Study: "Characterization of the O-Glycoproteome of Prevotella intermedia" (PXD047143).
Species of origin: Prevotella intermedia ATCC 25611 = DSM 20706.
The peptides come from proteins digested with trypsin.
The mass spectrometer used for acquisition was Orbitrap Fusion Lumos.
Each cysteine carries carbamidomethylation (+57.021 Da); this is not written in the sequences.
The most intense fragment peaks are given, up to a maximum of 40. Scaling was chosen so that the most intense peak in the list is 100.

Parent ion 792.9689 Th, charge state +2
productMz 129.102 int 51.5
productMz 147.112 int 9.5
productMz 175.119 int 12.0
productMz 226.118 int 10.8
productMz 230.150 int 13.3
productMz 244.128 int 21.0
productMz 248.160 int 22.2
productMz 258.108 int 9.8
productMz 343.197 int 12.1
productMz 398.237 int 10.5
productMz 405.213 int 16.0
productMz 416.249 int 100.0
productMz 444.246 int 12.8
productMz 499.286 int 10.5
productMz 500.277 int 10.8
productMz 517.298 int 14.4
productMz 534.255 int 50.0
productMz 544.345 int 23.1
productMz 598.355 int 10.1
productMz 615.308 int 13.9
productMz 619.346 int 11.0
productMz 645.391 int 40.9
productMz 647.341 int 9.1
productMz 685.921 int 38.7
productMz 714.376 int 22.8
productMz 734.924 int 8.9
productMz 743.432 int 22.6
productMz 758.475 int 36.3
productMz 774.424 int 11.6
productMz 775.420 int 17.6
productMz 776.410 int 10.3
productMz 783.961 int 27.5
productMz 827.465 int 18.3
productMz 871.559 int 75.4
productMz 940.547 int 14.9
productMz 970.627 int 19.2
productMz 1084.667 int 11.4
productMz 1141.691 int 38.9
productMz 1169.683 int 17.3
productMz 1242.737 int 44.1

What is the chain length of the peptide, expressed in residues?
The peptide is 15 residues long.

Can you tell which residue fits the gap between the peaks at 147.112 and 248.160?
They sit 101.048 apart, and that matches threonine (T) (residue mass 101.048).

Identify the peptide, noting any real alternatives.
VDKTGNVLITKPATK
Est. probability: 99%

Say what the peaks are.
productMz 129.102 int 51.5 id y1-H2O
productMz 147.112 int 9.5 id y1
productMz 175.119 int 12.0 id ?
productMz 226.118 int 10.8 id ?
productMz 230.150 int 13.3 id y2-H2O
productMz 244.128 int 21.0 id int. DK
productMz 248.160 int 22.2 id y2
productMz 258.108 int 9.8 id ?
productMz 343.197 int 12.1 id b3
productMz 398.237 int 10.5 id y4-H2O
productMz 405.213 int 16.0 id ?
productMz 416.249 int 100.0 id y4
productMz 444.246 int 12.8 id b4
productMz 499.286 int 10.5 id ?
productMz 500.277 int 10.8 id ?
productMz 517.298 int 14.4 id ?
productMz 534.255 int 50.0 id ?
productMz 544.345 int 23.1 id y5
productMz 598.355 int 10.1 id ?
productMz 615.308 int 13.9 id b6
productMz 619.346 int 11.0 id ?
productMz 645.391 int 40.9 id y6
productMz 647.341 int 9.1 id ?
productMz 685.921 int 38.7 id y13++
productMz 714.376 int 22.8 id b7
productMz 734.924 int 8.9 id y14-NH3++
productMz 743.432 int 22.6 id y14++
productMz 758.475 int 36.3 id y7
productMz 774.424 int 11.6 id ?
productMz 775.420 int 17.6 id ?
productMz 776.410 int 10.3 id ?
productMz 783.961 int 27.5 id precursor-H2O++
productMz 827.465 int 18.3 id b8
productMz 871.559 int 75.4 id y8
productMz 940.547 int 14.9 id b9
productMz 970.627 int 19.2 id y9
productMz 1084.667 int 11.4 id y10
productMz 1141.691 int 38.9 id y11
productMz 1169.683 int 17.3 id b11
productMz 1242.737 int 44.1 id y12

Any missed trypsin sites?
Missed cleavages: 1; C-terminal to K3.

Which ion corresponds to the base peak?
Assignment for m/z 416.249: y4, i.e. the last 4 residues (PATK), charge 1+.